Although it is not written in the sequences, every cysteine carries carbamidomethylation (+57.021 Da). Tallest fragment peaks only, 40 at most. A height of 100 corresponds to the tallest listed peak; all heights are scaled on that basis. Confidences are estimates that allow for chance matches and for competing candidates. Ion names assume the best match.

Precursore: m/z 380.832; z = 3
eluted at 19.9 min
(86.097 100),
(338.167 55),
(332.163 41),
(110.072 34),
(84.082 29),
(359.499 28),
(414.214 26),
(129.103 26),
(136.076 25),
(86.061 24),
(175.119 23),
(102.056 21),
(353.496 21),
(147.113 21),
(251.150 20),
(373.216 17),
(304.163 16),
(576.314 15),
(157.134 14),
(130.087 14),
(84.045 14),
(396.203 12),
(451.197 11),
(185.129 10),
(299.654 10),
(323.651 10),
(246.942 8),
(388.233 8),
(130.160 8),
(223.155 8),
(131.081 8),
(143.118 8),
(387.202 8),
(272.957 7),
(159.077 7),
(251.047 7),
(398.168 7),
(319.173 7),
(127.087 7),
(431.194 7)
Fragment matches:
175.12 y1 +R
304.16 y2 +E
451.20 y3 +M(ox)
251.15 b2 +HL
414.21 b3 +Y
387.20 y3-CH4SO
396.20 b3-H2O
223.16 a2
359.50 prec-CH4SO(3+)
84.05 E-H2O immonium
86.10 L/I immonium
102.06 E immonium
110.07 H immonium
136.08 Y immonium
First choice: HLYM(ox)EM(ox)ER (confidence 98%)
Modifications: oxidation on M4 and oxidation on M6; Backbone bonds with an ion: 5 of 7; Measured neutral mass: 1139.474 Da; Order not fixed by the main ion series: H1-L2, M4-E5

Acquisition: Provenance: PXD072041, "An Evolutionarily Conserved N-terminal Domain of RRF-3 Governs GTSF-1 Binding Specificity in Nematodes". Organisms in this study: Caenorhabditis briggsae and Pristionchus pacificus. Recorded for this sample: material: whole animals (gravid adults); genotype: wild type; treatment: IgG control (rabbit IgG); time: adult; extract: immunoprecipitation. Proteins were proteolysed with trypsin. The measurements used Q Exactive Plus as the mass spectrometer and HCD for fragmentation.